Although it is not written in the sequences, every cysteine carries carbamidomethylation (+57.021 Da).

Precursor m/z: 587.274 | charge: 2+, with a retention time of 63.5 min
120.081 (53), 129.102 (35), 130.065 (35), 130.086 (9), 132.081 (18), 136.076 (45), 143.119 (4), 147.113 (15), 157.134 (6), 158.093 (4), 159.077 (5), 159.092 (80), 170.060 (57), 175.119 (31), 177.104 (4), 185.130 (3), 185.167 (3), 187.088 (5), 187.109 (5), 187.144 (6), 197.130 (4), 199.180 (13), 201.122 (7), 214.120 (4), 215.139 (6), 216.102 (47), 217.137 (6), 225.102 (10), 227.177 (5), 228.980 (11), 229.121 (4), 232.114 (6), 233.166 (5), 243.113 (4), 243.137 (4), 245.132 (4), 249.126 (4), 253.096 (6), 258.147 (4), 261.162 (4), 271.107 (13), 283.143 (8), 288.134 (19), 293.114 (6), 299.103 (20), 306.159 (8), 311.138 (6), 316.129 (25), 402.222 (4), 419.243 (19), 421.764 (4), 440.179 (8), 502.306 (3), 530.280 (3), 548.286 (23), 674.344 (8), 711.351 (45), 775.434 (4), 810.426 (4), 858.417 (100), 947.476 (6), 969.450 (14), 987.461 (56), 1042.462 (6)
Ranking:
1. WEFYEIMR - confident
Calculated mass: 1172.5325 Da; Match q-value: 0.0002; Precursor neutral mass: 1172.533 Da
Peaks accounted for: 175.119 y(1) +R | 306.159 y(2) +M | 419.243 y(3) +I | 548.286 y(4) +E | 711.351 y(5) +Y | 858.417 y(6) +F | 987.461 y(7) +E | 316.129 b(2) +WE | 158.093 y(1)-NH3 | 530.280 y(4)-H2O | 969.450 y(7)-H2O | 288.134 a(2) | 217.137 IM-CO internal | 245.132 IM internal | 283.143 FY-CO internal | 293.114 YE internal | 311.138 FY internal | 440.179 EFY internal | 120.081 F immonium | 136.076 Y immonium | 159.092 W immonium

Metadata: Conditions of this sample: organism: Metallosphaera javensis and Candidatus Micrarchaeota ARM-1; material: whole cells; treatment: co-culture with symbiont ARM-1. Digestion of the proteins employed trypsin. Instrument: Orbitrap Exploris 480, HCD.